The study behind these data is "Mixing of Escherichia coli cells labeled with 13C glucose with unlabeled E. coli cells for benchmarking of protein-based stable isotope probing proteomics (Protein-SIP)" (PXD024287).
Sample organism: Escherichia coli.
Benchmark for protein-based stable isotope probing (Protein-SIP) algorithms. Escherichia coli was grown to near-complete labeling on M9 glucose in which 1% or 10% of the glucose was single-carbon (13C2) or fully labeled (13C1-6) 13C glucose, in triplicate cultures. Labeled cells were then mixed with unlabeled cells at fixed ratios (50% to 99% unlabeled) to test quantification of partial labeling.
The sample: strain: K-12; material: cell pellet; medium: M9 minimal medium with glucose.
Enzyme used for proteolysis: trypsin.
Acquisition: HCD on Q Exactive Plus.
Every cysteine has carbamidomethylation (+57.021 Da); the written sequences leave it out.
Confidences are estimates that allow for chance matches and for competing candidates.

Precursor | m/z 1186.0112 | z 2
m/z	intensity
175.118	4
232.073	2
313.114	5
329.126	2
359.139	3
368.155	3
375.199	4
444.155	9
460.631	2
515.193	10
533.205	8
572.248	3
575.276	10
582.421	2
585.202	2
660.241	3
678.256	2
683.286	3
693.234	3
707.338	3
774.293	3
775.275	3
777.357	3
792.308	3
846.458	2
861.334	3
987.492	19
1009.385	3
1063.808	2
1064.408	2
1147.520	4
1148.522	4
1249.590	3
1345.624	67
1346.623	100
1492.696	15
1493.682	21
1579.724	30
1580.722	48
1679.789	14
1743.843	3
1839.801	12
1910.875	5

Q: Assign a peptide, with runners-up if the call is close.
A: ENSMACVSFPTCPLAMAEAER (firm, 99%)

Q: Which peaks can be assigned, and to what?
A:
175.118,y1
375.199,y3
575.276,y5
777.357,y7
987.492,y9
1147.520,y10
1345.624,y12
1492.696,y13
1579.724,y14
533.205,b5
693.234,b6
792.308,b7
313.114,b3-18
444.155,b4-18
515.193,b5-18
774.293,b7-18
775.275,b7-17
861.334,b8-18
1009.385,b9-17
232.073,int AC
359.139,int PTC
1148.522,y10 iso1
1346.623,y12 iso1
1580.722,y14 iso1

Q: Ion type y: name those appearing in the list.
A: y1, y3, y5, y7, y9, y10, y12, y13 and y14.

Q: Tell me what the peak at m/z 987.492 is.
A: m/z 987.492 corresponds to y9, i.e. the last 9 residues (PLAMAEAER), charge 1+.